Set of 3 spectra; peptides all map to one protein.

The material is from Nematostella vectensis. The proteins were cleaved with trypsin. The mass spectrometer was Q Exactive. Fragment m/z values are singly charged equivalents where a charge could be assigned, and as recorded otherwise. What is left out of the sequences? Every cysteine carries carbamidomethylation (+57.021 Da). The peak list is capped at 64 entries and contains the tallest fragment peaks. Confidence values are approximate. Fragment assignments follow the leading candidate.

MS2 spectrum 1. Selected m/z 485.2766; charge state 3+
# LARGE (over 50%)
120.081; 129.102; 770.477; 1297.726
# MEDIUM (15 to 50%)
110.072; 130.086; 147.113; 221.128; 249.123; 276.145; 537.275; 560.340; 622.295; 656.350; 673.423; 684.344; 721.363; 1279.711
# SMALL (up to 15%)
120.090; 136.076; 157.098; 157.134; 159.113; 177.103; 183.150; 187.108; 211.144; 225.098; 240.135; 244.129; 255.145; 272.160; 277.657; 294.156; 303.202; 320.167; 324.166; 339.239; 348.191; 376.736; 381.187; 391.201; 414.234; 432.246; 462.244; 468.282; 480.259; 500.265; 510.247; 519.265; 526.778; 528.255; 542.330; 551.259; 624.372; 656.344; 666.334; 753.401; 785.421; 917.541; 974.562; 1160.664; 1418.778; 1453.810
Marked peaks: 147.113 = y1 +K, 303.202 = y3 +GV, 432.246 = y4 +E, 560.340 = y5 +K, 673.423 = y6 +L, 770.477 = y7 +P, 917.541 = y8 +F, 974.562 = y9 +G, 1160.664 = y11 +SV, 1297.726 = y12 +H, 157.098 = b2 +GV, 294.156 = b3 +H, 381.187 = b4 +S, 480.259 = b5 +V, 537.275 = b6 +G, 684.344 = b7 +F, 391.201 = b8^2 +P, 130.086 = y1-NH3, 414.234 = y4-H2O, 542.330 = y5-H2O, 272.160 = y5-NH3^2, 376.736 = y7-H2O^2, 1279.711 = y12-H2O, 276.145 = b3-H2O, 462.244 = b5-H2O, 519.265 = b6-H2O, 666.334 = b7-H2O, 129.102 = a2, 656.350 = a7, 1453.810 = parent, 159.113 = internal SV-CO, 183.150 = internal PL-CO, 187.108 = internal SV, 211.144 = internal PL, 225.098 = internal HS, 244.129 = internal SVG, 324.166 = internal VHS, 339.239 = internal PLK, 468.282 = internal PLKE, 624.372 = internal PLKEGV, 110.072 = immonium H, 120.081 = immonium F
Sequences that fit:
1) GVHSVGFPLKEGVK | confident

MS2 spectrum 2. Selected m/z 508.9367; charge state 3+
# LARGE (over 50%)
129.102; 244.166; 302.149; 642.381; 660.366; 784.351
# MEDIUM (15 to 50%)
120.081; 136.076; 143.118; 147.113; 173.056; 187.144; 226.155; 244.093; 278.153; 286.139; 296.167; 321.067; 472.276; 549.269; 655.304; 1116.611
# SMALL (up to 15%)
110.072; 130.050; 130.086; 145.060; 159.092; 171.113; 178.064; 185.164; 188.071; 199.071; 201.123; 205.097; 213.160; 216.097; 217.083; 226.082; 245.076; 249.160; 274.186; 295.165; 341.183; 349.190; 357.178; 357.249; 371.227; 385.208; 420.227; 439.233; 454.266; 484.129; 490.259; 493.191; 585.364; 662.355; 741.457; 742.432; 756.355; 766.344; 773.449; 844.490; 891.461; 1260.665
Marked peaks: 147.113 = y1 +K, 244.166 = y2 +P, 357.249 = y3 +L, 472.276 = y4 +D, 585.364 = y5 +I, 642.381 = y6 +G, 741.457 = y7 +V, 371.227 = y7^2, 439.233 = b3 +KYF, 655.304 = b5 +TD, 784.351 = b6 +E, 129.102 = y1-H2O, 130.086 = y1-NH3, 226.155 = y2-H2O, 454.266 = y4-H2O, 766.344 = b6-H2O, 756.355 = a6, 286.139 = internal EVG, 385.208 = internal VGID, 493.191 = internal FTDE, 120.081 = immonium F, 136.076 = immonium Y
Sequences that fit:
1) KYFTDEVGIDLPK | confident

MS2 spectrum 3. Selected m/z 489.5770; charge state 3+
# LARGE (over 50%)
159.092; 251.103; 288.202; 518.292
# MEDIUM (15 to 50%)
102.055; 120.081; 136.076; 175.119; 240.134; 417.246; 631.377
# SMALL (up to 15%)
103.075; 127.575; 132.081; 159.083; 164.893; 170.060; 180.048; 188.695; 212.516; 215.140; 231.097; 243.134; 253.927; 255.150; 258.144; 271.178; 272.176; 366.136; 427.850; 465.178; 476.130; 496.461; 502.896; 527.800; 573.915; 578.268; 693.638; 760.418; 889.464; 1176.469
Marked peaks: 175.119 = y1 +R, 288.202 = y2 +L, 417.246 = y3 +E, 518.292 = y4 +T, 631.377 = y5 +L, 760.418 = y6 +E, 889.464 = y7 +E, 465.178 = b3 +DYW, 578.268 = b4 +L, 271.178 = y2-NH3, 251.103 = a2, 215.140 = internal LT, 231.097 = internal TE, 243.134 = internal LE, 102.055 = immonium E, 136.076 = immonium Y, 159.092 = immonium W
Sequences that fit:
1) DYWLEELTELR | confident

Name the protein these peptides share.
phosphoenolpyruvate carboxykinase (GTP) (NEMVEDRAFT_v1g166166, A7S416).

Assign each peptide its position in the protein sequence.
GVHSVGFPLKEGVK (184-197), DYWLEELTELR (579-589), KYFTDEVGIDLPK (590-602).

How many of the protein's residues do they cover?
In residues: 38 of 619, or 6%.